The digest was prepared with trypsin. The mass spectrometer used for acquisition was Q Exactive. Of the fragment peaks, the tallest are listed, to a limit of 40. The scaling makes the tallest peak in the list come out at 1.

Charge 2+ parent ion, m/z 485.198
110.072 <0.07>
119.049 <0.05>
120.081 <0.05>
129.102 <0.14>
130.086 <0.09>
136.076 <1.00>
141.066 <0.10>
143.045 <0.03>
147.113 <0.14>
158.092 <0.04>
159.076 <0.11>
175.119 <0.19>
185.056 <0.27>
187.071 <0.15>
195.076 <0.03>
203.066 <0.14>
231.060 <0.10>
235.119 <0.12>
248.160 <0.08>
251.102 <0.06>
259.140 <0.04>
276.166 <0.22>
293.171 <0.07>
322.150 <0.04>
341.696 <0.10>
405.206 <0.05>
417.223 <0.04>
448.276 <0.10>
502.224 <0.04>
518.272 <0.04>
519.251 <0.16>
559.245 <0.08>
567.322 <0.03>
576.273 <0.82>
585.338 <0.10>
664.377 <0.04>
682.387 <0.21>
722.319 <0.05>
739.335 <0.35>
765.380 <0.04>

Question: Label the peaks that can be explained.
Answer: 175.12 -> y1 +R | 276.17 -> y2 +T | 405.21 -> y3 +E | 519.25 -> y4 +N | 576.27 -> y5 +G | 739.34 -> y6 +Y | 231.06 -> b2 +DD | 158.09 -> y1-NH3 | 259.14 -> y2-NH3 | 502.22 -> y4-NH3 | 559.25 -> y5-NH3 | 203.07 -> a2 | 136.08 -> Imm-Y

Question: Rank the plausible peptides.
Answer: DDYGNETR
Assignment confidence: 0.99

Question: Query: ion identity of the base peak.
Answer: At m/z 136.076: Imm-Y, corresponding to the immonium ion of tyrosine.